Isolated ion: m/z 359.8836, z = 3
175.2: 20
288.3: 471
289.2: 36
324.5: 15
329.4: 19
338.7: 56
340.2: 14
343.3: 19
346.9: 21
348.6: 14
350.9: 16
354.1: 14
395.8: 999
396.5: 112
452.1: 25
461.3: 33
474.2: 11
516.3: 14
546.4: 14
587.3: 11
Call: [+229.1629]-RFAADLR 99%
PTMs: a TMT 6/10/11-plex tag on the N-terminus; Calculated mass: 1076.6294 Da; Intensity explained: 77%; Bond coverage: 2 of 6; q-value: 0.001; Organism: Paratrimastix pyriformis; Order not shown by the fragments: F2-D5, L6-R7
What each peak is: 288.3 = y2 +LR, 346.9 = y6^2+, 395.8 = b5^2+

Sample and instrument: The sample was obtained from Paratrimastix pyriformis. The sample: material: cells; tmt channels: differential centrifugation subcellular fractions (LOPIT). Digestion protease: trypsin. Peptides were fragmented with CID and the spectra were recorded on Orbitrap Fusion. Fragment masses are of low resolution, good to about 0.5 m/z.